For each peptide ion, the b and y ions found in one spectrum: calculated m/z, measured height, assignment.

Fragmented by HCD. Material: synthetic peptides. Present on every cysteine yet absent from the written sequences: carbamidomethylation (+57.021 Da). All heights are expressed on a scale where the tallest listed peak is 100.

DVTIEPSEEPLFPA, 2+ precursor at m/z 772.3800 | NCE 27
187.108|100 y2+
215.103|3 b2+
316.150|8 b3+
334.176|10 y3+
429.234|5 b4+
544.313|5 y5+
558.277|7 b5+
655.330|1 b6+
673.356|2 y6+
871.404|1 b8+
986.483|8 y9+
1000.447|5 b9+
1115.526|2 y10+
1210.584|4 b11+
1357.652|5 b12+

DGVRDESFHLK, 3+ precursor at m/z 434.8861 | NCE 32
147.113|67 y1+
173.056|26 b2+
199.132|33 y3++
214.616|5 b4++
260.197|93 y2+
272.130|15 b5++
272.666|18 y4++
316.182|26 y5++
336.651|3 b6++
380.703|2 y6++
397.256|98 y3+
428.225|44 b4+
438.217|2 y7++
516.267|64 y8++
522.231|9 b9++
543.252|41 b5+
544.324|52 y4+
565.801|62 y9++
578.773|5 b10++
594.312|100 y10++
631.356|53 y5+
672.295|34 b6+
759.327|30 b7+
875.426|7 y7+
906.395|36 b8+

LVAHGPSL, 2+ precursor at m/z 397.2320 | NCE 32
110.071|48 H immonium
132.102|60 y1+
213.160|27 b2+
219.134|27 y2+
316.187|29 y3+
331.685|3 b7++
373.208|63 y4+
421.256|19 b4+
478.277|31 b5+
510.267|79 y5+
581.304|100 y6+
662.362|31 b7+
680.373|68 y7+

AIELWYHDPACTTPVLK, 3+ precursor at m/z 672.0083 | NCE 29
147.113|16 y1+
185.128|63 b2+
260.197|18 y2+
314.171|34 b3+
409.726|5 y7++
427.255|7 b4+
456.318|38 y4+
493.771|2 y9++
557.366|6 y5+
619.814|41 y11++
658.413|15 y6+
701.345|33 y12++
729.330|6 b12++
794.385|52 y13++
818.444|23 y7+
850.927|46 y14++
889.481|6 y8+
915.448|100 y15++
971.990|2 y16++
986.534|61 y9+
1028.484|5 b8+
1101.561|32 y10+
1196.573|3 b10+
1238.620|22 y11+
1356.604|7 b11+
1401.683|5 y12+

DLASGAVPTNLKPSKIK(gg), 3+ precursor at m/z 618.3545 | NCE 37
131.081|2 y1++
229.118|83 b2+
261.156|30 y1+
300.155|20 b3+
374.240|17 y2+
502.335|9 y3+
571.848|8 y9++
589.367|7 y4+
620.375|71 y10++
669.909|13 y11++
686.420|100 y5+
733.938|4 y13++
777.454|4 y14++
814.515|25 y6+
927.599|6 y7+
1041.641|8 y8+
1142.689|9 y9+
1239.742|56 y10+

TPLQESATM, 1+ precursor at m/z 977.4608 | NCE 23
199.108|2 b2+
312.192|3 b3+
440.250|41 b4+
538.218|3 y5+
569.293|78 b5+
656.325|40 b6+
666.276|24 y6+
727.362|100 b7+
779.360|10 y7+
828.410|79 b8+
876.413|9 y8+

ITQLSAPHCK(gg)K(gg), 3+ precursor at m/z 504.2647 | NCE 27
215.139|47 b2+
261.156|19 y1+
343.198|11 b3+
400.695|4 y4++
449.222|30 y5++
484.740|16 y6++
503.294|8 y2+
504.750|6 b9++
528.256|57 y7++
584.798|73 y8++
648.828|60 y9++
663.324|12 y3+
699.351|100 y10++
800.383|6 y4+
897.436|33 y5+
968.473|9 y6+
1055.505|26 y7+
1168.589|6 y8+

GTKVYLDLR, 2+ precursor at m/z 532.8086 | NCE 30
159.076|4 b2+
175.119|7 y1+
287.171|13 b3+
288.203|100 y2+
386.240|39 b4+
403.230|6 y3+
453.774|34 y7++
504.298|6 y8++
516.314|14 y4+
549.303|6 b5+
662.387|4 b6+
679.377|94 y5+
777.414|18 b7+
778.446|72 y6+
906.541|8 y7+

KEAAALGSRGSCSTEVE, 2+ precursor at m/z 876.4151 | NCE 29
148.060|6 y1+
247.129|13 y2+
258.145|9 b2+
329.182|10 b3+
376.171|1 y3+
400.219|9 b4+
471.256|13 b5+
477.219|1 y4+
584.340|15 b6+
594.793|2 b12++
638.309|5 b13++
641.362|2 b7+
688.833|14 b14++
753.354|100 b15++
802.888|78 b16++
812.368|2 y16++
884.495|5 b9+
1028.548|3 b11+
1111.468|4 y10+
1168.490|25 y11+
1275.611|2 b13+
1281.574|11 y12+
1352.611|9 y13+
1376.659|2 b14+
1423.648|5 y14+
1494.685|6 y15+
1505.701|2 b15+

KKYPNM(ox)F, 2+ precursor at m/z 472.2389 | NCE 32
166.086|100 y1+
257.197|24 b2+
313.122|43 y2+
420.261|71 b3+
427.165|31 y3+
524.217|81 y4+
631.356|36 b5+
687.281|33 y5+
778.392|22 b6+
815.376|24 y6+

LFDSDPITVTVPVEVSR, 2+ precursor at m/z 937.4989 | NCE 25
175.119|3 y1+
261.160|17 b2+
262.151|5 y2+
361.219|4 y3+
376.187|10 b3+
463.219|4 b4+
490.262|5 y4+
578.246|42 b5+
648.880|34 y12++
675.298|5 b6+
686.383|100 y6+
706.393|2 y13++
785.452|20 y7+
788.383|18 b7+
886.499|76 y8+
889.430|11 b8+
985.568|31 y9+
988.499|17 b9+
1086.615|45 y10+
1089.546|6 b10+
1188.615|6 b11+
1199.699|8 y11+
1296.752|80 y12+
1411.779|7 y13+
1498.811|4 y14+
1613.838|5 y15+